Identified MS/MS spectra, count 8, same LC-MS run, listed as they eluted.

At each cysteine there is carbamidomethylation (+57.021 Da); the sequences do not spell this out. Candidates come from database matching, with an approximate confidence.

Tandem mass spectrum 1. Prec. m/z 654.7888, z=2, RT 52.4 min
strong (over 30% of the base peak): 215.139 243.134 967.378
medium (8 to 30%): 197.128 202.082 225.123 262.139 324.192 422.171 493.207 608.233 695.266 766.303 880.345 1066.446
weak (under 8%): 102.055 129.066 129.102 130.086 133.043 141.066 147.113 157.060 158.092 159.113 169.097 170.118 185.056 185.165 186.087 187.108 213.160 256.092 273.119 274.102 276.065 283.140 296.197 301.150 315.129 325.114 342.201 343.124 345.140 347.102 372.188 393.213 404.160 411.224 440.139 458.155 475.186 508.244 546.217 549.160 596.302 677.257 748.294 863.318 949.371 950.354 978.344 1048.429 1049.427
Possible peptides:
* ELVSNASDACDK | 99%
Monoisotopic mass: 1307.5663 Da; Taxon: Bordetella bronchiseptica; Observed mass: 1307.563 Da
Identified fragments: 102.055: a1; 129.102: y1-H2O; 130.086: y1-NH3; 133.043: Imm-C(cam); 147.113: y1; 158.092: internal NA-CO; 159.113: internal VS-CO; 169.097: internal VS-H2O; 185.165: internal LV-CO; 186.087: internal NA; 187.108: internal VS; 202.082: internal SN; 213.160: internal LV; 215.139: a2; 225.123: b2-H2O; 243.134: b2; 256.092: internal ASD-H2O; 262.139: y2; 273.119: internal SNA; 274.102: internal ASD; 276.065: internal CD; 283.140: internal VSN-H2O; 301.150: internal VSN; 324.192: b3-H2O; 342.201: b3; 345.140: internal ASDA; 347.102: internal DAC; 372.188: internal VSNA; 404.160: y3-H2O; 411.224: b4-H2O; 422.171: y3; 475.186: y9-H2O²⁺; 493.207: y4; 596.302: b6-H2O; 608.233: y5; 677.257: y6-H2O; 695.266: y6; 748.294: y7-H2O; 766.303: y7; 863.318: y8-NH3; 880.345: y8; 949.371: y9-H2O; 950.354: y9-NH3; 967.378: y9; 1048.429: y10-H2O; 1049.427: y10-NH3; 1066.446: y10

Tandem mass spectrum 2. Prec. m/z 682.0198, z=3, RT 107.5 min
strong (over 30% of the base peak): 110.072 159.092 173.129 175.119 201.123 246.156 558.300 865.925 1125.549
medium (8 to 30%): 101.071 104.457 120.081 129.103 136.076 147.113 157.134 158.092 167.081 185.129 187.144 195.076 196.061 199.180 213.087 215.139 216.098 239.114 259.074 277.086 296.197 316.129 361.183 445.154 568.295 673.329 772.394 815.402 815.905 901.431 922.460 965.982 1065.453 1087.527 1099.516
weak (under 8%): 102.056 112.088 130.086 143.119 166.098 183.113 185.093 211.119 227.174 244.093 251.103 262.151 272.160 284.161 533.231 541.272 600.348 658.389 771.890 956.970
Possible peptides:
* ISITSSSLRPAAGAAQGDDAR | 99%
Monoisotopic mass: 2043.0345 Da; Taxon: Bordetella bronchiseptica; Observed mass: 2043.038 Da
Identified fragments: 101.071: Imm-Q; 112.088: Imm-R-NH3; 158.092: y1-NH3; 173.129: a2; 175.119: y1; 183.113: b2-H2O; 201.123: b2; 246.156: y2; 296.197: b3-H2O; 361.183: y3; 533.231: y5; 771.890: y16²⁺; 815.402: y17²⁺; 815.905: y17²⁺ iso1; 865.925: y18²⁺; 922.460: y19²⁺; 956.970: y20-H2O²⁺; 965.982: y20²⁺; 1099.516: y12

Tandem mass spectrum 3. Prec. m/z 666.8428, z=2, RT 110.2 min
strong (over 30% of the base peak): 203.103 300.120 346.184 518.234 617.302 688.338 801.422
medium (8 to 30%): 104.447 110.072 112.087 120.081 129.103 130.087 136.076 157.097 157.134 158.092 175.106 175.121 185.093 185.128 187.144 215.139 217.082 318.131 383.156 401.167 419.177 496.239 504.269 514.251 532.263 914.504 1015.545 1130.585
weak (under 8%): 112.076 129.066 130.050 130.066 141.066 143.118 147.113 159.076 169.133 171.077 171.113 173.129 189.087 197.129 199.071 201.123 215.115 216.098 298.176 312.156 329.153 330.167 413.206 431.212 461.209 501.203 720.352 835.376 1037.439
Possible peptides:
* TTDTLIAVGDNGR | 99%
Monoisotopic mass: 1331.6681 Da; Taxon: Bordetella bronchiseptica; Observed mass: 1331.671 Da
Identified fragments: 112.087: Imm-R-NH3; 129.103: internal VG-CO; 143.118: internal AV-CO; 157.097: internal VG; 157.134: internal IA-CO; 158.092: y1-NH3; 171.113: internal AV; 175.106: a2; 175.121: y1; 185.093: b2-H2O; 185.128: internal IA; 187.144: internal TL-CO; 189.087: internal TD-CO; 197.129: internal TL-H2O; 199.071: internal TD-H2O; 203.103: b2; 215.115: y2-NH3; 215.139: internal TL; 217.082: internal TD; 300.120: b3-H2O; 312.156: internal DTL-H2O; 318.131: b3; 329.153: y3-NH3; 330.167: internal DTL; 346.184: y3; 401.167: b4-H2O; 419.177: b4; 431.212: internal TDTL; 461.209: y4; 501.203: y5-NH3; 504.269: a5; 514.251: b5-H2O; 518.234: y5; 532.263: b5; 617.302: y6; 688.338: y7; 801.422: y8; 914.504: y9; 1015.545: y10; 1130.585: y11

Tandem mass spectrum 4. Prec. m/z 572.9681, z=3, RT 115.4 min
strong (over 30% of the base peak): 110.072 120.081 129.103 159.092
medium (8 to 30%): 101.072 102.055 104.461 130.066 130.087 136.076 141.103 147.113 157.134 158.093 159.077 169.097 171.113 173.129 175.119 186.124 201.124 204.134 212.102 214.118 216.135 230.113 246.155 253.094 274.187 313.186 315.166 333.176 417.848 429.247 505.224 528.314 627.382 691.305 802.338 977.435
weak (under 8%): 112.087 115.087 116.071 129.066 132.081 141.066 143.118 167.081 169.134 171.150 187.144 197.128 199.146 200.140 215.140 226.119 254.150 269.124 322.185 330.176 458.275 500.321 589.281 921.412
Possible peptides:
* SKNVVVIGTQWGDEGK | 99%
Monoisotopic mass: 1715.8842 Da; Taxon: Bordetella bronchiseptica; Observed mass: 1715.882 Da
Identified fragments: 101.072: Imm-Q; 102.055: Imm-E; 129.103: y1-H2O; 130.087: y1-NH3; 147.113: y1; 159.092: Imm-W; 186.124: y2-H2O; 204.134: y2; 216.135: b2; 313.186: internal NVV; 315.166: y3-H2O; 330.176: b3; 333.176: y3; 429.247: b4; 500.321: a5; 505.224: y5; 528.314: b5; 627.382: b6; 691.305: y6; 802.338: y7-NH3; 977.435: y9

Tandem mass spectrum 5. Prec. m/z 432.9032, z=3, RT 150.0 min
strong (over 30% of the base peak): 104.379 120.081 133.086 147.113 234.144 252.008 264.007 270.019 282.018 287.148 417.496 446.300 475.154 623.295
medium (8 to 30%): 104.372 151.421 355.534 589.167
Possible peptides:
* FRFGDVELVSK | 90%
Monoisotopic mass: 1295.6874 Da; Taxon: Bordetella bronchiseptica; Observed mass: 1295.688 Da
Identified fragments: 120.081: Imm-F; 147.113: y1; 234.144: y2; 287.148: b2-NH3; 446.300: y4; 623.295: b5

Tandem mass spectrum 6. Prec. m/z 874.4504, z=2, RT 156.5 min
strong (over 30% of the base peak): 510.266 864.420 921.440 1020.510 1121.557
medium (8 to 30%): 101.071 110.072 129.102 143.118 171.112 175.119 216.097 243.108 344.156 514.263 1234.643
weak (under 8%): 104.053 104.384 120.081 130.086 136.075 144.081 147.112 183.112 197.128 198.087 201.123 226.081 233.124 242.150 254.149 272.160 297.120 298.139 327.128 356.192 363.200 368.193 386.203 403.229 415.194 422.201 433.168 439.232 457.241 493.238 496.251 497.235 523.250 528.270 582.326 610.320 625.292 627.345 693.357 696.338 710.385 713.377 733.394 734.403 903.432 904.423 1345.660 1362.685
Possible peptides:
* AVTNQLTVGPAADFSTR | 99%
Monoisotopic mass: 1746.8901 Da; Taxon: Bordetella bronchiseptica; Observed mass: 1746.886 Da
Identified fragments: 101.071: Imm-Q; 120.081: Imm-F; 143.118: a2; 171.112: b2; 175.119: y1; 183.112: internal VT-H2O; 198.087: internal TN-H2O; 201.123: internal VT; 216.097: internal TN; 242.150: internal QL; 243.108: internal NQ; 254.149: b3-H2O; 272.160: b3; 344.156: internal TNQ; 356.192: internal NQL; 363.200: y3; 368.193: b4-H2O; 386.203: b4; 457.241: internal TNQL; 493.238: y4-NH3; 496.251: b5-H2O; 497.235: b5-NH3; 510.266: y4; 514.263: b5; 610.320: b6-NH3; 625.292: y5; 627.345: b6; 710.385: b7-H2O; 864.420: y8; 903.432: y9-H2O; 904.423: y9-NH3; 921.440: y9; 1020.510: y10; 1121.557: y11; 1234.643: y12

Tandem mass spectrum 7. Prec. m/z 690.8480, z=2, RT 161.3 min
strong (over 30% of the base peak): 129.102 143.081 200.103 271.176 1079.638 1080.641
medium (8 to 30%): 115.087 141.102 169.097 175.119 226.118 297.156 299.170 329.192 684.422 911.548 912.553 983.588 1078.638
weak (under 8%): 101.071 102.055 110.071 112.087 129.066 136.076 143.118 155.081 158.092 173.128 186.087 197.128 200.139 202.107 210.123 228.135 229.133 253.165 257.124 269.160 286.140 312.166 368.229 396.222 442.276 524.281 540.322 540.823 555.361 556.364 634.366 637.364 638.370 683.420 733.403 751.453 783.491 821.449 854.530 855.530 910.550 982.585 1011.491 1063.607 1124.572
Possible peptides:
* NAAIYDTTIGWR | 90%
Monoisotopic mass: 1379.6834 Da; Taxon: Bordetella bronchiseptica; Observed mass: 1379.681 Da
Identified fragments: 112.087: Imm-R-NH3; 136.076: Imm-Y; 158.092: a2; 175.119: y1; 186.087: b2; 229.133: a3; 257.124: b3; 733.403: y6; 1011.491: y8; 1124.572: y9

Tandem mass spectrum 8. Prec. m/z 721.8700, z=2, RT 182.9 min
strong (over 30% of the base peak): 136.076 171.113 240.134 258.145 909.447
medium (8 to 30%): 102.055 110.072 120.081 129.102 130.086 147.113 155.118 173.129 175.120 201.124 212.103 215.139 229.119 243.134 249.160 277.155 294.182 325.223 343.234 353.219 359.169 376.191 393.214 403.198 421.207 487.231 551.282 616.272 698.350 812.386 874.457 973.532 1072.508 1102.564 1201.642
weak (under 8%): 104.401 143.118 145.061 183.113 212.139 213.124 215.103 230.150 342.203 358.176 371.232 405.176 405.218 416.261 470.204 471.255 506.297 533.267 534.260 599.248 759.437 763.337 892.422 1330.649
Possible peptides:
* IGSLYPNFQEFK | 99%
Monoisotopic mass: 1441.7242 Da; Taxon: Bordetella bronchiseptica; Observed mass: 1441.725 Da
Identified fragments: 102.055: Imm-E; 120.081: Imm-F; 129.102: y1-H2O; 130.086: y1-NH3; 136.076: Imm-Y; 143.118: a2; 145.061: internal GS; 147.113: y1; 171.113: b2; 173.129: internal SL-CO; 183.113: internal SL-H2O; 201.124: internal SL; 212.103: internal PN; 230.150: a3; 240.134: b3-H2O; 258.145: b3; 277.155: y2-NH3; 294.182: y2; 343.234: a4; 353.219: b4-H2O; 359.169: internal PNF; 371.232: b4; 405.176: internal FQE; 405.218: y3-H2O; 421.207: internal GSLY; 487.231: internal PNFQ; 533.267: y4-H2O; 534.260: y4-NH3; 551.282: y4; 616.272: internal PNFQE; 698.350: y5; 763.337: internal PNFQEF; 812.386: y6; 892.422: y7-NH3; 909.447: y7; 1072.508: y8

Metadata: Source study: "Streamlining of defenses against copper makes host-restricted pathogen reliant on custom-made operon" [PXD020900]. The analysed material came from Bordetella bronchiseptica. Sample conditions: material: cells; medium: Stainer-Scholte medium. Proteolysis was carried out with trypsin. Measurements were performed with Q Exactive as the instrument.